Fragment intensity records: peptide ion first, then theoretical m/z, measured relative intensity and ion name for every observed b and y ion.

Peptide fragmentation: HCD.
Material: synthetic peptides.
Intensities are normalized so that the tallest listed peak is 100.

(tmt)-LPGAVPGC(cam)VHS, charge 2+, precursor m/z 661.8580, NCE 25
m_z=243.109, ab=59, label=y2
m_z=342.177, ab=9, label=y3
m_z=343.254, ab=76, label=b1
m_z=490.735, ab=3, label=y10^2
m_z=502.208, ab=3, label=y4
m_z=559.229, ab=2, label=y5
m_z=568.366, ab=8, label=b4
m_z=609.337, ab=89, label=b10^2
m_z=656.282, ab=72, label=y6
m_z=667.434, ab=100, label=b5
m_z=755.350, ab=3, label=y7
m_z=821.508, ab=3, label=b7
m_z=980.462, ab=40, label=y10
m_z=1080.607, ab=43, label=b9

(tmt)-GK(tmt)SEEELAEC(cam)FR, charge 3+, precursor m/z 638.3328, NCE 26
m_z=175.119, ab=37, label=y1
m_z=287.192, ab=2, label=b1
m_z=322.187, ab=7, label=y2
m_z=322.728, ab=12, label=b2^2
m_z=366.244, ab=8, label=b3^2
m_z=430.766, ab=61, label=b4^2
m_z=482.218, ab=36, label=y3
m_z=495.287, ab=55, label=b5^2
m_z=559.808, ab=79, label=b6^2
m_z=611.261, ab=11, label=y4
m_z=616.350, ab=63, label=b7^2
m_z=651.869, ab=52, label=b8^2
m_z=682.298, ab=23, label=y5
m_z=716.390, ab=100, label=b9^2
m_z=795.382, ab=18, label=y6
m_z=796.406, ab=46, label=b10^2
m_z=813.903, ab=4, label=y11^2
m_z=869.940, ab=25, label=b11^2
m_z=924.424, ab=13, label=y7
m_z=1053.467, ab=15, label=y8
m_z=1182.510, ab=2, label=y9
m_z=1269.542, ab=4, label=y10

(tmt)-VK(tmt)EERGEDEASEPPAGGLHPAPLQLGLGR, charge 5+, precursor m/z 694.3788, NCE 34
m_z=175.119, ab=5, label=y1
m_z=402.246, ab=9, label=y4
m_z=408.273, ab=2, label=b3^2
m_z=427.266, ab=18, label=y8^2
m_z=429.587, ab=2, label=b7^3
m_z=467.929, ab=28, label=b8^3
m_z=510.944, ab=8, label=b9^3
m_z=515.330, ab=7, label=y5
m_z=518.635, ab=2, label=y16^3
m_z=534.623, ab=8, label=b10^3
m_z=550.986, ab=10, label=y17^3
m_z=563.633, ab=11, label=b11^3
m_z=579.841, ab=10, label=y11^2
m_z=606.648, ab=67, label=b12^3
m_z=638.998, ab=48, label=b13^3
m_z=643.389, ab=8, label=y6
m_z=643.877, ab=2, label=b7^2
m_z=671.349, ab=3, label=b14^3
m_z=693.404, ab=4, label=y14^2
m_z=695.028, ab=11, label=b15^3
m_z=701.391, ab=17, label=b8^2
m_z=714.036, ab=14, label=b16^3
m_z=728.923, ab=5, label=y15^2
m_z=733.043, ab=34, label=b17^3
m_z=756.473, ab=2, label=y7
m_z=765.912, ab=10, label=b9^2
m_z=770.737, ab=8, label=b18^3
m_z=771.061, ab=7, label=y23^3
m_z=777.449, ab=25, label=y16^2
m_z=801.430, ab=10, label=b10^2
m_z=816.424, ab=4, label=b19^3
m_z=825.976, ab=35, label=y17^2
m_z=844.946, ab=17, label=b11^2
m_z=853.525, ab=53, label=y8
m_z=909.468, ab=100, label=b12^2
m_z=924.562, ab=13, label=y9
m_z=957.994, ab=6, label=b13^2
m_z=1021.615, ab=97, label=y10
m_z=1034.053, ab=3, label=y21^2
m_z=1042.039, ab=2, label=b15^2
m_z=1070.550, ab=2, label=b16^2
m_z=1098.589, ab=5, label=b28^3
m_z=1099.061, ab=31, label=b17^2
m_z=1155.603, ab=7, label=b18^2
m_z=1156.088, ab=5, label=y23^2
m_z=1158.674, ab=8, label=y11

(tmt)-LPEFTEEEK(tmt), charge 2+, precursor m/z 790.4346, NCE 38
m_z=343.254, ab=100, label=b1
m_z=376.276, ab=32, label=y1
m_z=440.307, ab=2, label=b2
m_z=505.318, ab=17, label=y2
m_z=569.350, ab=8, label=b3
m_z=619.311, ab=2, label=y8^2
m_z=634.361, ab=13, label=y3
m_z=716.418, ab=3, label=b4
m_z=763.404, ab=8, label=y4
m_z=817.466, ab=2, label=b5
m_z=864.451, ab=9, label=y5
m_z=946.508, ab=2, label=b6
m_z=1011.520, ab=8, label=y6
m_z=1075.551, ab=2, label=b7
m_z=1140.562, ab=2, label=y7
m_z=1204.594, ab=1, label=b8
m_z=1237.615, ab=23, label=y8

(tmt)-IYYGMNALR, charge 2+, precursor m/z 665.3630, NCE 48
m_z=175.119, ab=100, label=y1
m_z=288.203, ab=13, label=y2
m_z=343.254, ab=64, label=b1
m_z=359.240, ab=10, label=y3
m_z=473.283, ab=6, label=y4
m_z=506.318, ab=51, label=b2
m_z=661.345, ab=10, label=y6
m_z=669.381, ab=21, label=b3
m_z=726.402, ab=67, label=b4
m_z=824.408, ab=6, label=y7
m_z=857.443, ab=18, label=b5
m_z=971.486, ab=11, label=b6
m_z=987.472, ab=13, label=y8

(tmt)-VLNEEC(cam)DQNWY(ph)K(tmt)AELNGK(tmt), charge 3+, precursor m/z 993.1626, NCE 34
m_z=329.239, ab=100, label=b1
m_z=376.276, ab=40, label=y1
m_z=433.297, ab=53, label=y2
m_z=442.323, ab=45, label=b2
m_z=547.340, ab=44, label=y3
m_z=556.366, ab=31, label=b3
m_z=609.385, ab=32, label=y7^2
m_z=660.424, ab=46, label=y4
m_z=685.408, ab=32, label=b4
m_z=730.899, ab=19, label=y8^2
m_z=789.467, ab=33, label=y5
m_z=814.451, ab=37, label=b5
m_z=823.939, ab=26, label=y9^2
m_z=860.504, ab=39, label=y6
m_z=880.961, ab=20, label=y10^2
m_z=944.990, ab=28, label=y11^2
m_z=974.481, ab=15, label=b6
m_z=1002.503, ab=8, label=y12^2
m_z=1059.492, ab=17, label=b12^2
m_z=1089.508, ab=60, label=b7
m_z=1095.011, ab=13, label=b13^2
m_z=1159.532, ab=17, label=b14^2
m_z=1216.074, ab=7, label=b15^2
m_z=1268.583, ab=12, label=y16^2
m_z=1273.095, ab=8, label=b16^2
m_z=1325.125, ab=14, label=y17^2
m_z=1331.610, ab=8, label=b9

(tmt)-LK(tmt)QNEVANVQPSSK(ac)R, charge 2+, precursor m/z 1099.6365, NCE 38
m_z=175.119, ab=66, label=y1
m_z=343.254, ab=33, label=b1
m_z=432.257, ab=13, label=y3
m_z=616.341, ab=100, label=y5
m_z=621.385, ab=18, label=b7^2
m_z=678.406, ab=50, label=b8^2
m_z=700.512, ab=49, label=b2
m_z=744.400, ab=27, label=y6
m_z=828.571, ab=18, label=b3
m_z=843.468, ab=16, label=y7
m_z=928.513, ab=22, label=y14^2
m_z=942.614, ab=18, label=b4
m_z=957.511, ab=17, label=y8
m_z=1028.548, ab=30, label=y9
m_z=1071.656, ab=36, label=b5
m_z=1127.617, ab=21, label=y10
m_z=1170.725, ab=34, label=b6
m_z=1241.762, ab=22, label=b7
m_z=1355.805, ab=32, label=b8
m_z=1370.702, ab=17, label=y12
m_z=1454.873, ab=19, label=b9
m_z=1582.932, ab=16, label=b10